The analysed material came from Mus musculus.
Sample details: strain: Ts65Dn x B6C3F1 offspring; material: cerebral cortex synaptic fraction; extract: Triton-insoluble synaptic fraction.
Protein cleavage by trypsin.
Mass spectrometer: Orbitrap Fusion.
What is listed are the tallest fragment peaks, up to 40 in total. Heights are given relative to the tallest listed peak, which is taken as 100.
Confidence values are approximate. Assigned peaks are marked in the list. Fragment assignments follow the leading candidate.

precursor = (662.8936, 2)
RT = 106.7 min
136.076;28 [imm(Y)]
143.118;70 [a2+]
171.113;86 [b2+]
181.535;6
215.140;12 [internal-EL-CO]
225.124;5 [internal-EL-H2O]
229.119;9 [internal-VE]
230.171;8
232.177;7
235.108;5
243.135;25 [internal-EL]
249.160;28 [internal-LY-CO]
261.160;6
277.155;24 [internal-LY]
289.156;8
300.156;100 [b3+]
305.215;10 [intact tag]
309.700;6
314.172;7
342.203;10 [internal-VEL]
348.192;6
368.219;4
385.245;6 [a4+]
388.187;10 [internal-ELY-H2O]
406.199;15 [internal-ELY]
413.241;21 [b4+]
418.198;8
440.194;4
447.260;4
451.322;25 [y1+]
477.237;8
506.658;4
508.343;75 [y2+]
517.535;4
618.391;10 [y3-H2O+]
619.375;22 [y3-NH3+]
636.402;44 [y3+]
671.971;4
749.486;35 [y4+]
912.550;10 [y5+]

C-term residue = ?
Lysine, symbol K.

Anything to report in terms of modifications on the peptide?
Yes - a TMTpro tag on K9.

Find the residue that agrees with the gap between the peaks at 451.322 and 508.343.
A gap of 57.021 fits glycine (G), residue mass 57.021.

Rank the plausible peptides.
AVELYIQGK(tmtpro) (high)